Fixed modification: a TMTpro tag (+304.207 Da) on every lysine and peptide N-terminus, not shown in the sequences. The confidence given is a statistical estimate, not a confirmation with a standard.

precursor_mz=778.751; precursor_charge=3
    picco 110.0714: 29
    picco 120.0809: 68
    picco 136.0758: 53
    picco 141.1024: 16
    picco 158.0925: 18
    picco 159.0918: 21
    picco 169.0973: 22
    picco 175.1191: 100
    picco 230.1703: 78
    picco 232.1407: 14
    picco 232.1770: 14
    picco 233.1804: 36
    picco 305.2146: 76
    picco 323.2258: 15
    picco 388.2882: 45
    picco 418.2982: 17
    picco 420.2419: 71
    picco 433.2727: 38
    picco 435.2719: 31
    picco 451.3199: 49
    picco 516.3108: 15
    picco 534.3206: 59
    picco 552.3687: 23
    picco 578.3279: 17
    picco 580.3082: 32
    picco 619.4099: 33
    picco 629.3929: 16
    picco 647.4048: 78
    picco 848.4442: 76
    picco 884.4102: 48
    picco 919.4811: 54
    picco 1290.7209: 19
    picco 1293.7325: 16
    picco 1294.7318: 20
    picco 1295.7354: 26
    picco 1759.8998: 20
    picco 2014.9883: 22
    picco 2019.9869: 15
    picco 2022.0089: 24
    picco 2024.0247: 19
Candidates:
1. DWYDVKAPAMFNIR	0.90
Modifications: only the fixed ones
Chemical formula: C96[13C]14H166N22[15N]4O27S
Calculated monoisotopic mass: 2333.2488 Da
Cleavages seen: 5 of 13
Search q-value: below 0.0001
Organism: Homo sapiens
Ions assigned:
| m/z | ion |
|---|---|
| 175.1191 | y1 |
| 848.4442 | y7 |
| 919.4811 | y8 |
| 420.2419 | b1 |
| 884.4102 | b4 |
| 158.0925 | y1-NH3 |
| 578.3279 | a2 |
| 647.4048 | int DVK |
| 120.0809 | immonium F |
| 136.0758 | immonium Y |
| 159.0918 | immonium W |
| 305.2146 | intact tag |

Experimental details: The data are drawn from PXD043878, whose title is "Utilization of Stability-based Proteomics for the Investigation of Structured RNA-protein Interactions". Sample from Homo sapiens. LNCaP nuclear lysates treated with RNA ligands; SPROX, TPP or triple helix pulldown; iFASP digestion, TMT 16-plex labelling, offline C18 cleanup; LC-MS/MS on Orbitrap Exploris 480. Sample conditions: strain: LNCaP; material: nuclear lysate. Peptides were produced with trypsin as the protease. Tandem mass spectra were obtained on Orbitrap Exploris 480 by means of HCD fragmentation.